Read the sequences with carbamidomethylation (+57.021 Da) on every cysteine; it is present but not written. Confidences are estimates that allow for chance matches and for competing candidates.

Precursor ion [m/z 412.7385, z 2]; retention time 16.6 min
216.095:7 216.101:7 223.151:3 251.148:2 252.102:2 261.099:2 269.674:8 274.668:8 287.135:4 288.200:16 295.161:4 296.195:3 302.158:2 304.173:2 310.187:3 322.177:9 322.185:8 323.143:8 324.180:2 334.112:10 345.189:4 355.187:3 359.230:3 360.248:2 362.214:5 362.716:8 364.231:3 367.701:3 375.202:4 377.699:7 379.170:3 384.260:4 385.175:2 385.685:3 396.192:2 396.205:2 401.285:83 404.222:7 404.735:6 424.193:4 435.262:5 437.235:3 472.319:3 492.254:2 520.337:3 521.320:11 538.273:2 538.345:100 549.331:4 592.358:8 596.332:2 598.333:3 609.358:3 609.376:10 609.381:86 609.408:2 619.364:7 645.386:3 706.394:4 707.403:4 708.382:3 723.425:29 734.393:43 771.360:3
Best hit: QSHALIR (50%); QSHLAIR (10%)
Matched peaks (top candidate):
216.095 7 b2
216.101 7 n/a
223.151 3 n/a
251.148 2 n/a
252.102 2 n/a
261.099 2 n/a
269.674 8 n/a
274.668 8 n/a
287.135 4 n/a
288.200 16 y2
295.161 4 n/a
296.195 3 n/a
302.158 2 n/a
304.173 2 n/a
310.187 3 n/a
322.177 9 n/a
322.185 8 int(HAL)
323.143 8 n/a
324.180 2 n/a
334.112 10 n/a
345.189 4 n/a
355.187 3 n/a
359.230 3 n/a
360.248 2 n/a
362.214 5 n/a
362.716 8 n/a
364.231 3 n/a
367.701 3 n/a
375.202 4 n/a
377.699 7 n/a
379.170 3 n/a
384.260 4 y3-NH3
385.175 2 n/a
385.685 3 n/a
396.192 2 n/a
396.205 2 n/a
401.285 83 y3
404.222 7 precursor-NH3²⁺
404.735 6 n/a
424.193 4 b4
435.262 5 n/a
437.235 3 n/a
472.319 3 y4
492.254 2 n/a
520.337 3 n/a
521.320 11 n/a
538.273 2 n/a
538.345 100 n/a
549.331 4 n/a
592.358 8 y5-NH3
596.332 2 n/a
598.333 3 n/a
609.358 3 n/a
609.376 10 n/a
609.381 86 y5
609.408 2 n/a
619.364 7 n/a
645.386 3 n/a
706.394 4 n/a
707.403 4 n/a
708.382 3 n/a
723.425 29 n/a
734.393 43 n/a
771.360 3 n/a

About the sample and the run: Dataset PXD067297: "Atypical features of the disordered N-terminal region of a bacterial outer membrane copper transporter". organism=Caulobacter vibrioides NA1000. The sample: strain: NA1000; medium: PYE. Proteolysis was carried out with trypsin. These spectra were measured on timsTOF Pro.